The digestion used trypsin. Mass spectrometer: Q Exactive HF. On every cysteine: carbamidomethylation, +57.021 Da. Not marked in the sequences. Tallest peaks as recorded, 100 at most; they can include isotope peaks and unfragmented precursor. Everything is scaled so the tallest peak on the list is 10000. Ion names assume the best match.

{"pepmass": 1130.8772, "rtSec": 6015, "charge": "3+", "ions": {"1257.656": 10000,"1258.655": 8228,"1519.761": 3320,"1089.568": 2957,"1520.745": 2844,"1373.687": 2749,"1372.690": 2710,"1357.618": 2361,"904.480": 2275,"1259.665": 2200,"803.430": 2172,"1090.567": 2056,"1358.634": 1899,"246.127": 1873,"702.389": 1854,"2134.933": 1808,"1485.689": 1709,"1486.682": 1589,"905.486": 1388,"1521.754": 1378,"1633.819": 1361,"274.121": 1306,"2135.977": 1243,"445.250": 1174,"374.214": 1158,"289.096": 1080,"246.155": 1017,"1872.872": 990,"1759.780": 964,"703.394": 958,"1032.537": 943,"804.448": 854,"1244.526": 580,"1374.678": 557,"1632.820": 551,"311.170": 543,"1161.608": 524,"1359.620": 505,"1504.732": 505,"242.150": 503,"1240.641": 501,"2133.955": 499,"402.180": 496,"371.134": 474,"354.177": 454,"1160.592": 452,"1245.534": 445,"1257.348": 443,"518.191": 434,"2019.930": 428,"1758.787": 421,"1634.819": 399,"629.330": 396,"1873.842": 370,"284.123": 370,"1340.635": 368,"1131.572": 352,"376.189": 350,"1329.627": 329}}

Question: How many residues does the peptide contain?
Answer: The peptide has 31 residues.

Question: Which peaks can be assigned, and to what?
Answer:
y14: 1257.656
y14 M+1: 1258.655
y16: 1519.761
y12: 1089.568
y15 M+1: 1373.687
y15: 1372.690
b11: 1357.618
y10: 904.480
y14 M+2: 1259.665
y9: 803.430
y12 M+1: 1090.567
internal CI-CO: 246.127
y8: 702.389
b12: 1485.689
b12 M+1: 1486.682
y10 M+1: 905.486
internal CI: 274.121
y5: 445.250
y4: 374.214
internal QC: 289.096
y2: 246.155
y8 M+1: 703.394
y11: 1032.537
b10: 1244.526
y15 M+2: 1374.678
y17: 1632.820
internal IQ: 242.150
y14-NH3: 1240.641
b17: 2133.955
internal IQC: 402.180
b3-H2O: 371.134
internal PAGQ: 354.177
y13: 1160.592
b10 M+1: 1245.534
b4: 518.191
b14: 1758.787
y14 2+: 629.330
internal DPA: 284.123
internal IFD: 376.189

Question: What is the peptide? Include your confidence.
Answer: DSWEQNNDRVIQCIIFDPAGQTTGSLAGAAR (high, 99%)

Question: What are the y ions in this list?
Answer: y2, y4, y5, y8, y9, y10, y11, y12, y13, y14, y15, y16 and y17.

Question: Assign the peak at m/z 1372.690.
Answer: Identity of m/z 1372.690: y15 - the last 15 residues (DPAGQTTGSLAGAAR), charge 1+.

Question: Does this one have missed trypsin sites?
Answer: The peptide has 1, after R9.